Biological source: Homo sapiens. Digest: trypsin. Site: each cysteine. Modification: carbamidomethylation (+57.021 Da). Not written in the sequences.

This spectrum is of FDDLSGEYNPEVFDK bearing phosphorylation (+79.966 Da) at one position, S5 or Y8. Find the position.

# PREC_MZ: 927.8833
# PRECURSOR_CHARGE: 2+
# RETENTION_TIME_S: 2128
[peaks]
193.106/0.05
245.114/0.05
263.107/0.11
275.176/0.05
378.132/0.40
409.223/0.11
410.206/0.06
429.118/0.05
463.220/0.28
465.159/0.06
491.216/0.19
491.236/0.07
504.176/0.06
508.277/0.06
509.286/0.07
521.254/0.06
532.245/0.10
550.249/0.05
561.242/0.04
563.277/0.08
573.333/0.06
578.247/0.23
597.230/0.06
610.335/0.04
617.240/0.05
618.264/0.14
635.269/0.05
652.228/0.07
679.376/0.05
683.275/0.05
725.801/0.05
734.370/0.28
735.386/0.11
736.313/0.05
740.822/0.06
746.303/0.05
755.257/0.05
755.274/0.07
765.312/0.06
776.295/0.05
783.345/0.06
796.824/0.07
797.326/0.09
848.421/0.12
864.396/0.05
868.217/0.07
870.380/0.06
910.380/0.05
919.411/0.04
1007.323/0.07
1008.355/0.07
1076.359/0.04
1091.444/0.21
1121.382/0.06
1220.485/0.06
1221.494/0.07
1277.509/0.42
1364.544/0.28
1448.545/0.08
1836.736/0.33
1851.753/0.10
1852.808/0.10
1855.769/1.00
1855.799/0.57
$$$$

Take b5 at 578.247, y8 at 1091.444 and y10 at 1277.509: this evidence fits Y8 and not S5. The residue carrying it is Y8: FDDLSGEY(ph)NPEVFDK.

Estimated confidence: high
Peak labels: 508.277 y4, 734.370 y6, 848.421 y7, 1091.444 y8, 1220.485 y9, 1277.509 y10, 1364.544 y11, 796.824 y13++, 263.107 b2, 378.132 b3, 491.216 b4, 578.247 b5, 635.269 b6, 1121.382 b9, 245.114 y2-NH3, 746.303 b7-H2O, 463.220 a4, 550.249 a5, 797.326 y13++ iso1, 1221.494 y9 iso1